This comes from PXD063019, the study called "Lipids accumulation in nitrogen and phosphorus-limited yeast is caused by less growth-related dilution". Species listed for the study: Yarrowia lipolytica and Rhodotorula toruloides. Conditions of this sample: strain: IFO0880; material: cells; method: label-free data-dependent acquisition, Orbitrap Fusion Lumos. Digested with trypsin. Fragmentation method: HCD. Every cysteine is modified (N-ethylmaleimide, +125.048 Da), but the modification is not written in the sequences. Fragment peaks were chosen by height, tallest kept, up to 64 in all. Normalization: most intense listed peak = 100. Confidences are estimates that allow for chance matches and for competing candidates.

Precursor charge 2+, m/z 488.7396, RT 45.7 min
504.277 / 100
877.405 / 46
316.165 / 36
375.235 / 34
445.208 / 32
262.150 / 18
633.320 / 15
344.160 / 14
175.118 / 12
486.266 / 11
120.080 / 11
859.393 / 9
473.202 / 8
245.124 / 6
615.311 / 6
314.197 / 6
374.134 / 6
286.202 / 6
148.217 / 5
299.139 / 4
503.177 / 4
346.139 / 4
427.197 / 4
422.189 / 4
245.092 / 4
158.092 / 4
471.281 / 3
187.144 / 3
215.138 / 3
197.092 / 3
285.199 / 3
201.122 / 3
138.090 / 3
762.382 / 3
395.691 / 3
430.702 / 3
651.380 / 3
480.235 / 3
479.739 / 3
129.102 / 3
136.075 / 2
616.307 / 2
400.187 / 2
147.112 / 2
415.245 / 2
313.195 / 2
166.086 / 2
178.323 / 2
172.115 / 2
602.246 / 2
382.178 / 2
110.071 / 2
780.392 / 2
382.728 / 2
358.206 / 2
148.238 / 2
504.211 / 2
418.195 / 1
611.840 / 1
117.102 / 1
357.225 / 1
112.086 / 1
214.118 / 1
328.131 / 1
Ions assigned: 112.086 -> imm(R-NH3), 120.080 -> imm(F), 158.092 -> y1-NH3, 175.118 -> y1, 197.092 -> b2, 201.122 -> internal-LS, 245.092 -> internal-N[-17.0265]F, 245.124 -> y2-NH3, 262.150 -> y2, 316.165 -> a3, 344.160 -> b3, 357.225 -> y3-H2O, 358.206 -> y3-NH3, 374.134 -> internal-N[-17.0265]FE, 375.235 -> y3, 445.208 -> a4, 473.202 -> b4, 479.739 -> precursor-H2O++, 486.266 -> y4-H2O, 503.177 -> internal-N[-17.0265]FEE, 504.277 -> y4, 602.246 -> b5, 615.311 -> y5-H2O, 633.320 -> y5, 762.382 -> y6-H2O, 780.392 -> y6, 859.393 -> y7-H2O, 877.405 -> y7
Peptide call: VN[-17.0265]FEELSR - 0.75 / none of these - 0.25
Observed mass: 975.465 Da